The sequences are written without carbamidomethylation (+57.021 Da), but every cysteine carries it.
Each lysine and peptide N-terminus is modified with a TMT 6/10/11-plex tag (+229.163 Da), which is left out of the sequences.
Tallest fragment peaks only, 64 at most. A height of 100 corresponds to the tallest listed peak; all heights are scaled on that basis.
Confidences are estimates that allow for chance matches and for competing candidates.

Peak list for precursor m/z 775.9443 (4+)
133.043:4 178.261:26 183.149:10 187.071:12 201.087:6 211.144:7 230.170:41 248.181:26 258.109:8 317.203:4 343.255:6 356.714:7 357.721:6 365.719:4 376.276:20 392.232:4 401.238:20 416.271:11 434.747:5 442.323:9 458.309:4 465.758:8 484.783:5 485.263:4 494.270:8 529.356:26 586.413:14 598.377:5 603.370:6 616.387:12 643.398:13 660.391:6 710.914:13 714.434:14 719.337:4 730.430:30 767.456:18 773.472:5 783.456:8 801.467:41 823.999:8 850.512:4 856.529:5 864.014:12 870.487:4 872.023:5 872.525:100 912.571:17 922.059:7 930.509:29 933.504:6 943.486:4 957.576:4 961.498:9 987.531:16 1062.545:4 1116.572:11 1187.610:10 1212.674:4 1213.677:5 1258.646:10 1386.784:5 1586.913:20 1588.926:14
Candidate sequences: {"SVLSNAEGEAAVPILTNHRPTQPLK": "99%"}
Modified residues: only the fixed ones
Calculated mass: 3099.7446 Da
Cleavages seen: 20 of 24
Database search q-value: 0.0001
Order taken from the database: H18-R19, P20-Q22, P23-L24
Peaks accounted for:
133.043 4 n/a
178.261 26 n/a
183.149 10 PI-CO internal
187.071 12 EG internal
201.087 6 AE internal
211.144 7 PI internal
230.170 41 cleaved tag
248.181 26 n/a
258.109 8 AEG internal
317.203 4 b1
343.255 6 n/a
356.714 7 n/a
357.721 6 n/a
365.719 4 n/a
376.276 20 y1
392.232 4 n/a
401.238 20 n/a
416.271 11 b2
434.747 5 n/a
442.323 9 n/a
458.309 4 n/a
465.758 8 n/a
484.783 5 n/a
485.263 4 n/a
494.270 8 n/a
529.356 26 b3
586.413 14 y3
598.377 5 b4-H2O
603.370 6 y8²⁺
616.387 12 b4
643.398 13 n/a
660.391 6 y9²⁺
710.914 13 y10²⁺
714.434 14 n/a
719.337 4 n/a
730.430 30 b5
767.456 18 y11²⁺
773.472 5 a6
783.456 8 b6-H2O
801.467 41 b6
823.999 8 y12²⁺
850.512 4 n/a
856.529 5 n/a
864.014 12 y13-NH3²⁺
870.487 4 n/a
872.023 5 n/a
872.525 100 y13²⁺
912.571 17 y6
922.059 7 y14²⁺
930.509 29 b7
933.504 6 n/a
943.486 4 n/a
957.576 4 y15²⁺
961.498 9 n/a
987.531 16 b8
1062.545 4 n/a
1116.572 11 b9
1187.610 10 b10
1212.674 4 n/a
1213.677 5 n/a
1258.646 10 b11
1386.784 5 n/a
1586.913 20 n/a
1588.926 14 n/a

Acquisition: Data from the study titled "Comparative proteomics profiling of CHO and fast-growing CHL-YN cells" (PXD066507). Sample organism: Cricetulus griseus. The study compares the proteomes of antibody-producing Chinese hamster lung (CHL-YN) cells, antibody-producing CHO-K1 cells and Chinese hamster lung tissue. The aim is to find which features of the fast-growing CHL-YN host come from the tissue and which are unique to the cell line. Biological triplicates of each group were TMT10plex-labelled, pooled and fractionated into 24 fractions, so each run holds all groups. The sample: tmt channels: CHO-K1-IgG cells, CHL-YN-IgG cells, lung tissue (triplicates); fraction: 24. Protein digestion was performed with trypsin. Run on Orbitrap Fusion Lumos, fragmented with HCD.